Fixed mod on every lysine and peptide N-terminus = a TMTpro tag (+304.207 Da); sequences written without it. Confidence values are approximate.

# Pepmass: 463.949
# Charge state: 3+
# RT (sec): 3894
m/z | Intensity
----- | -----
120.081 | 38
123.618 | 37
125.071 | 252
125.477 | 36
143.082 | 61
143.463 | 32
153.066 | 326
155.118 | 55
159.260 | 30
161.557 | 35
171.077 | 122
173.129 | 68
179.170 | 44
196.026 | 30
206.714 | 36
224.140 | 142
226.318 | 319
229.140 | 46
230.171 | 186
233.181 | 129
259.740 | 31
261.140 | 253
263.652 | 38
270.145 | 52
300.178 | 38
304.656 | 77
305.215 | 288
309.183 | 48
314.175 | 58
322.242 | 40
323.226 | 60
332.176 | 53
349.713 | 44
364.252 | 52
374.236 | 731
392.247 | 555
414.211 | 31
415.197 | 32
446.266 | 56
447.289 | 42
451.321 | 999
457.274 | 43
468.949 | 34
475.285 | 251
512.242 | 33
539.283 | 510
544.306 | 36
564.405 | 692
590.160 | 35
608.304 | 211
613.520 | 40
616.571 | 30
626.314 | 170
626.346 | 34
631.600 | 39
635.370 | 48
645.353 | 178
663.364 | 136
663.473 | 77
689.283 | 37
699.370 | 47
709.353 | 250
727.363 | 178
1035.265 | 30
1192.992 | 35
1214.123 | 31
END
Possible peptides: {"SM(ox)STVIK": "50%", "SM(ox)STVLK": "50%"}
Neutral mass: 1388.825 Da
Fragment assignments (first sequence): 305.22 = intact tag | 364.25 = a1 | 392.25 = b1 | 451.32 = y1 | 475.29 = b2-CH4SO | 539.28 = b2 | 564.41 = y2 | 608.30 = b3-H2O | 626.31 = b3 | 663.36 = b4-CH4SO | 663.47 = y3 | 699.37 = a4 | 709.35 = b4-H2O | 727.36 = b4

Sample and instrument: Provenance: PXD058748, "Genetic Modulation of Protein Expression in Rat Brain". The origin of the sample is Rattus norvegicus. Recorded for this sample: material: whole brain. The protein sample was treated with trypsin for digestion. Instrument and fragmentation method: Orbitrap Fusion, HCD.